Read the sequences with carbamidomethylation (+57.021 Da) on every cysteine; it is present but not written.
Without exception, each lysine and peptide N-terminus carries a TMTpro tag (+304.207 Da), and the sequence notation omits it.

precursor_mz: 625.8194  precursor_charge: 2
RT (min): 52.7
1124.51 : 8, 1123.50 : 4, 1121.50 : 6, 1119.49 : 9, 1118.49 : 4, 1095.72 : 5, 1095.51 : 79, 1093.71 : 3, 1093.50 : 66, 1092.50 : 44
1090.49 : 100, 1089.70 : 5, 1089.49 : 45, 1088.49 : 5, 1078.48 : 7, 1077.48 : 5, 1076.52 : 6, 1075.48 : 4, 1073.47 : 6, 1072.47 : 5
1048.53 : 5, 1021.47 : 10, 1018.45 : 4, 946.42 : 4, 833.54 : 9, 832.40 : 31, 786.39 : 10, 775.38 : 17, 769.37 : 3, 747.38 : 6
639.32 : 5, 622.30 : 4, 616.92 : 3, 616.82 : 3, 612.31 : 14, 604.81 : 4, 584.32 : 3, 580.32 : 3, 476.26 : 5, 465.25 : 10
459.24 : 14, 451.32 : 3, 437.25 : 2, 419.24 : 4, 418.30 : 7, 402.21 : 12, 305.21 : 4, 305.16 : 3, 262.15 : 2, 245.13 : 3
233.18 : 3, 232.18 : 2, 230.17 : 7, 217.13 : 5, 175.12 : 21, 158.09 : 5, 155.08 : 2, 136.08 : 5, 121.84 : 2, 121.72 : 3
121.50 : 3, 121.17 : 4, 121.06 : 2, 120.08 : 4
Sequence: CFYGPFR [98%]
Molecular formula: C53[13C]7H84N12[15N]2O13S | Monoisotopic mass: 1249.6239 Da | Precursor mass error: +0.3 ppm | Share of listed intensity explained: 28% | Bonds covered: 5 of 6 | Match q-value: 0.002 | Source protein: Delta-aminolevulinic acid dehydratase (Alad, P10518) | Location: 203-209 | Organism: Mus musculus | Precursor neutral mass: 1249.624 Da | Peptide ends: one end was not made by the enzyme | Order taken from the database: P5-F6
Peak assignments:
1124.51 : 8 [none], 1123.50 : 4 [none], 1121.50 : 6 [none], 1119.49 : 9 [none], 1118.49 : 4 [none], 1095.72 : 5 [none], 1095.51 : 79 [none], 1093.71 : 3 [none], 1093.50 : 66 [none], 1092.50 : 44 [none]
1090.49 : 100 [none], 1089.70 : 5 [none], 1089.49 : 45 [none], 1088.49 : 5 [none], 1078.48 : 7 [none], 1077.48 : 5 [none], 1076.52 : 6 [b6], 1075.48 : 4 [none], 1073.47 : 6 [none], 1072.47 : 5 [none]
1048.53 : 5 [a6], 1021.47 : 10 [none], 1018.45 : 4 [none], 946.42 : 4 [none], 833.54 : 9 [none], 832.40 : 31 [b4], 786.39 : 10 [y6], 775.38 : 17 [b3], 769.37 : 3 [y6-17], 747.38 : 6 [a3]
639.32 : 5 [y5], 622.30 : 4 [y5-17], 616.92 : 3 [none], 616.82 : 3 [prec-18^2+], 612.31 : 14 [b2], 604.81 : 4 [none], 584.32 : 3 [a2], 580.32 : 3 [none], 476.26 : 5 [y4], 465.25 : 10 [b1]
459.24 : 14 [y4-17], 451.32 : 3 [none], 437.25 : 2 [a1], 419.24 : 4 [y3], 418.30 : 7 [none], 402.21 : 12 [y3-17], 305.21 : 4 [tag ion], 305.16 : 3 [y2-17], 262.15 : 2 [none], 245.13 : 3 [none]
233.18 : 3 [none], 232.18 : 2 [none], 230.17 : 7 [none], 217.13 : 5 [none], 175.12 : 21 [y1], 158.09 : 5 [y1-17], 155.08 : 2 [none], 136.08 : 5 [imm(Y)], 121.84 : 2 [none], 121.72 : 3 [none]
121.50 : 3 [none], 121.17 : 4 [none], 121.06 : 2 [none], 120.08 : 4 [imm(F)]

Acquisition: Species: Mus musculus. Sample conditions: extract: streptavidin-enriched biotinylated proteins; fraction: fraction 10. Digestion was done with trypsin. Which fragmentation method? HCD.